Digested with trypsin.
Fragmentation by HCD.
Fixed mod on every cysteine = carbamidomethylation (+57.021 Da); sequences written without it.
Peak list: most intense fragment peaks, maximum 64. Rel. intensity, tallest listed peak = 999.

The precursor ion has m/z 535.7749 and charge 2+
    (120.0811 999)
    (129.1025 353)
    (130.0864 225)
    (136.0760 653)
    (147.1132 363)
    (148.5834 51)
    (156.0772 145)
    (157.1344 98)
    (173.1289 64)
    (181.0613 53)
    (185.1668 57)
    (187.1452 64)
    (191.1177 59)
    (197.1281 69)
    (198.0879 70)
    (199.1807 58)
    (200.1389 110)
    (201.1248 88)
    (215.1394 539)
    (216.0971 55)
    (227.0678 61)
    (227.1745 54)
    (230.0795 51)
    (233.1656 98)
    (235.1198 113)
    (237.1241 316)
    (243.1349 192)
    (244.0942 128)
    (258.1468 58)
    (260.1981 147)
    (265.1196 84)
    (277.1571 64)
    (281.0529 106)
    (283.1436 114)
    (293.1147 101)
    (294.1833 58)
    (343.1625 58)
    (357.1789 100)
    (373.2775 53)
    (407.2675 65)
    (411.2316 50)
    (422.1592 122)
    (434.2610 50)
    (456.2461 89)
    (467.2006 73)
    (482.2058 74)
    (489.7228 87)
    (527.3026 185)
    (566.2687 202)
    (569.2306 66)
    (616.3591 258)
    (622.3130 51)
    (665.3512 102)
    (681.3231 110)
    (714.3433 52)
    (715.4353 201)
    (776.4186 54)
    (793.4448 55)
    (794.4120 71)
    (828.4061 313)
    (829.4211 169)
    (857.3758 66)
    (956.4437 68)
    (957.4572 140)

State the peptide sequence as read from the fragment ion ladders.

For precursor m/z 535.7749 and charge 2+: neutral mass 1069.535 Da.

y series, read from the C-terminus, starting from water plus a proton (19.018):
y1 147.1132: +128.0954 = K
y2 260.1981: +113.0849 = L/I
y3 407.2675: +147.0694 = F
y5 665.3512: +258.0837 = a mass that would fit E + E
y6 828.4061: +163.0549 = Y
y7 957.4572: +129.0511 = E
What is left from the last y ion to MH+: 113.09 = L/I

So far the sequence reads LEY<258.0837>FLK, with masses in place of the unread parts. I and L are not distinguished.

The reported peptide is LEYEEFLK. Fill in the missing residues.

- EE: calculated 258.085, observed 258.0837
Its calculated mass is 1069.533 Da, and the precursor gives 1069.535.

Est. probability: 0.99
Ion assignments: y(1) +K = 147.1132, y(2) +L = 260.1981, y(3) +F = 407.2675, y(5) +EE = 665.3512, y(6) +Y = 828.4061, y(7) +E = 957.4572, b(2) +LE = 243.1349, y(1)-H2O = 129.1025, y(1)-NH3 = 130.0864, a(2) = 215.1394, internal-EY-CO = 265.1196, internal-EY = 293.1147, internal-EYE = 422.1592, immonium F = 120.0811, immonium Y = 136.0760